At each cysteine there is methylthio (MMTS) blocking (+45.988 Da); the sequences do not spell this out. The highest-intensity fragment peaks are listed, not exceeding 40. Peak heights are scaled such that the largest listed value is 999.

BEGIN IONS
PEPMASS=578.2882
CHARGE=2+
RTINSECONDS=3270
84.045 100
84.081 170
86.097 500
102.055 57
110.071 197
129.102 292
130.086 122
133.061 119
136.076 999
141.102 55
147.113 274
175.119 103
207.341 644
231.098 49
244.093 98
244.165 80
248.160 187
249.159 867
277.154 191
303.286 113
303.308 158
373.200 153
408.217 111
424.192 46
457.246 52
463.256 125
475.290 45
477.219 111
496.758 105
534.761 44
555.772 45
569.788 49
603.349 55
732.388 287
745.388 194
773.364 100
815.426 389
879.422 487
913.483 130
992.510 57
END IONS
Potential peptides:
1) YLM[+15.9949]EQNITK [99%]
Mods: oxidation on M3; Formula: C50H82N12O17S; Precursor mass error: -2.0 ppm; Bond coverage: 7 of 8; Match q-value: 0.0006; Source protein: Histone-lysine N-methyltransferase SETD5 (Setd5, Q5XJV7); Location: 838-846; Organism: Mus musculus; Measured neutral mass: 1154.562 Da; Stretches of unproven order: N6-I7
Annotated peaks: 84.05: imm E-H2O | 84.08: imm K-NH3 | 86.10: imm L/I | 102.06: imm E | 129.10: y1-H2O | 130.09: y1-NH3 | 136.08: imm Y | 147.11: y1 | 248.16: y2 | 249.16: a2 | 277.15: b2 | 424.19: b3 | 475.29: y4 | 496.76: y8(2+) | 603.35: y5 | 732.39: y6 | 815.43: y7-CH4SO | 879.42: y7 | 992.51: y8

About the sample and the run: Sample origin: Mus musculus. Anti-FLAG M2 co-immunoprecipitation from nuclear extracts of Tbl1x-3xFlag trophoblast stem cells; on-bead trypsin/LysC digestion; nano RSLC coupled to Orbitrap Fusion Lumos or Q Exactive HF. Sample details: strain: TSGFP trophoblast stem cell line; material: trophoblast stem cells; genotype: Tbl1x-3xFlag overexpression; treatment: PD0325901; dose: 3 µM; extract: anti-FLAG co-immunoprecipitation of nuclear extract, on-bead digest; method: Q Exactive HF. Proteins were subjected to digestion with trypsin. How were the ions fragmented? By HCD.